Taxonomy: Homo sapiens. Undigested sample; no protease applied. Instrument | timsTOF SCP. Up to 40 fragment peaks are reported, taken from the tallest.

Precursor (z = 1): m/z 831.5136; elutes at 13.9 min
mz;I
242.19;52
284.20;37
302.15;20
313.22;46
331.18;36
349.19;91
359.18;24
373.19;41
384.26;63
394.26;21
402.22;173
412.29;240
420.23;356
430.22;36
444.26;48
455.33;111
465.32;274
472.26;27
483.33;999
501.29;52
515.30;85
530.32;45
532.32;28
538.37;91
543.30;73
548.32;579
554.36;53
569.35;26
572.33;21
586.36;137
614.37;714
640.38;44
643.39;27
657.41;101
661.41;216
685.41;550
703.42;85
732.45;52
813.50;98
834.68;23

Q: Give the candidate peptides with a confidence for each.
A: VAIKAMAK, secure, 99%

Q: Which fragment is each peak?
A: int(IK) at 242.19; b3 at 284.20; int(AIK) at 313.22; y3-18 at 331.18; y3 at 349.19; int(AIKA) at 384.26; y4-18 at 402.22; b4 at 412.29; y4 at 420.23; int(IKAM) at 444.26; a5 at 455.33; b5-18 at 465.32; b5 at 483.33; y5 at 548.32; b6 at 614.37; a7 at 657.41; y6 at 661.41; b7 at 685.41; y7 at 732.45; parent-18 at 813.50

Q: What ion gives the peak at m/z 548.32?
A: The signal at m/z 548.32 is annotated y5: the last 5 residues (KAMAK), charge 1+.